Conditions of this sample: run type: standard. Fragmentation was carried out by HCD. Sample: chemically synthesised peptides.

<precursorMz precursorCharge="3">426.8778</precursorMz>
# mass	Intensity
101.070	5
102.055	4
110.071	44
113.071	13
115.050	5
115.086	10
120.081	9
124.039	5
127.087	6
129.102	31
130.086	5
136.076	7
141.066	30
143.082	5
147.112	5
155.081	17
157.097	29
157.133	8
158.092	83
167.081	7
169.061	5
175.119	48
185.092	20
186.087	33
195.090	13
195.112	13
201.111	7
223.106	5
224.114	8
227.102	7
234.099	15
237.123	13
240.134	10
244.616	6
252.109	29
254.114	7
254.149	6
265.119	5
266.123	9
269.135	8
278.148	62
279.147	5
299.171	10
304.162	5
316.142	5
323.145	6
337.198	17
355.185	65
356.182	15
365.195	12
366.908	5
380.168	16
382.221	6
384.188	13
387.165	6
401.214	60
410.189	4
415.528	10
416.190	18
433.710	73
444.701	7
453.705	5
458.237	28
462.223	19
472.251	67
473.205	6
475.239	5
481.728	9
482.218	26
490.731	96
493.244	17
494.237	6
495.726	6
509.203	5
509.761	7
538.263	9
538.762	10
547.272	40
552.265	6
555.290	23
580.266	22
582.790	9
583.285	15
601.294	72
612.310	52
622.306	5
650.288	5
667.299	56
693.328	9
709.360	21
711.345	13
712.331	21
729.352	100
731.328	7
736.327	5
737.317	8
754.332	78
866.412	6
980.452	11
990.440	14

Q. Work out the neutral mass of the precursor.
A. 1277.612 Da, where the mass equals 3 times (m/z − 1.00728).

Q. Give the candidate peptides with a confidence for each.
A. NALGGHQEAPER (very strong)

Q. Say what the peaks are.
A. imm(Q) = 101.070, imm(E) = 102.055, imm(H) = 110.071, int GG = 115.050, a2 = 158.092, b2-NH3 = 169.061, y1 = 175.119, b2 = 186.087, int GH = 195.090, y3 2+ = 201.111, int PE = 227.102, int GGH = 252.109, int HQ = 266.123, b3 = 299.171, y2 = 304.162, int GHQ = 323.145, int LGGH = 365.195, int GGHQ = 380.168, y3-NH3 = 384.188, y3 = 401.214, y7 2+ = 433.710, y8-NH3 2+ = 453.705, y8 2+ = 462.223, y4 = 472.251, y9-H2O 2+ = 481.728, y9-NH3 2+ = 482.218, y9 2+ = 490.731, y10-H2O 2+ = 538.263, y10-NH3 2+ = 538.762, y10 2+ = 547.272, y11 2+ = 582.790, y5-H2O = 583.285, y5 = 601.294, y6-H2O = 711.345, y6-NH3 = 712.331, y6 = 729.352, y7 = 866.412, y9 = 980.452